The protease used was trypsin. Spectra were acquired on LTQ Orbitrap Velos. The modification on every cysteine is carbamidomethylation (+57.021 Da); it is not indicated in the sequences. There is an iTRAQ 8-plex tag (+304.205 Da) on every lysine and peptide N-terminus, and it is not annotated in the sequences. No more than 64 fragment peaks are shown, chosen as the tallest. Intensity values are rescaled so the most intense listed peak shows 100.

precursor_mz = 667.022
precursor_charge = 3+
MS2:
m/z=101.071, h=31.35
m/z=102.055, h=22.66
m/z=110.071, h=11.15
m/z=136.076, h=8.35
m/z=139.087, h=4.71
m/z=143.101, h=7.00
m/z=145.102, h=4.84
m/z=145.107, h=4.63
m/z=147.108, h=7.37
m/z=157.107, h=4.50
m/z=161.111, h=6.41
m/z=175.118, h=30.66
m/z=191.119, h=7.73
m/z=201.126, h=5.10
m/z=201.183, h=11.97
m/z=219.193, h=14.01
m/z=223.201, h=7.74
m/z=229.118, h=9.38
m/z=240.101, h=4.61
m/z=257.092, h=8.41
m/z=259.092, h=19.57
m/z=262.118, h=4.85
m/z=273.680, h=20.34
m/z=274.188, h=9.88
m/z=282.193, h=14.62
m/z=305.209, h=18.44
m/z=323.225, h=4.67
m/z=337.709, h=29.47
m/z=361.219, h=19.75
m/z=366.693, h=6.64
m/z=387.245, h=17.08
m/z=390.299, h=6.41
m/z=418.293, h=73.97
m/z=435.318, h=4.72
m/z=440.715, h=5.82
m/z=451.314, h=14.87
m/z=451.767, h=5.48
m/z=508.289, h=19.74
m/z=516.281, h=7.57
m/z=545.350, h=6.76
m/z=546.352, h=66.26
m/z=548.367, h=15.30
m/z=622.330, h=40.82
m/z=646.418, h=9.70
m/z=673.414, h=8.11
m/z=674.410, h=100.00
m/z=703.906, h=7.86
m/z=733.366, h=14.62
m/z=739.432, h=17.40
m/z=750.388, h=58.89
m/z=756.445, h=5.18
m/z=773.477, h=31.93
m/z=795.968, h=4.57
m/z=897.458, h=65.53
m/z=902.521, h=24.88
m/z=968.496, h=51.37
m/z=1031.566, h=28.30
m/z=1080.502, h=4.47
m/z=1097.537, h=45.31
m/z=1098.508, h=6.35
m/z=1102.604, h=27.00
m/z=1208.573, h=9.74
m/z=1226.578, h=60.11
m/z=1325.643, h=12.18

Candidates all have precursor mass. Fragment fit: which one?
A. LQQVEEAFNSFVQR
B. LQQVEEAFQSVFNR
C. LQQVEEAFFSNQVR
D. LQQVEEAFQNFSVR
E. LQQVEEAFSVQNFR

D: LQQVEEAFQNFSVR.

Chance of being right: 0.99
Ion assignments: 101.071 (imm(Q)), 102.055 (imm(E)), 157.107 (y(1)-H2O), 175.118 (y(1)), 229.118 (internal VE), 259.092 (internal EE), 262.118 (internal NF), 274.188 (y(2)), 361.219 (y(3)), 366.693 (y(6)-H2O++), 390.299 (a(1)), 418.293 (b(1)), 440.715 (y(7)-NH3++), 508.289 (y(4)), 546.352 (b(2)), 622.330 (y(5)), 646.418 (a(3)), 674.410 (b(3)), 733.366 (y(6)-NH3), 750.388 (y(6)), 756.445 (b(4)-NH3), 773.477 (b(4)), 897.458 (y(7)), 902.521 (b(5)), 968.496 (y(8)), 1031.566 (b(6)), 1080.502 (y(9)-NH3), 1097.537 (y(9)), 1102.604 (b(7)), 1208.573 (y(10)-H2O), 1226.578 (y(10)), 1325.643 (y(11))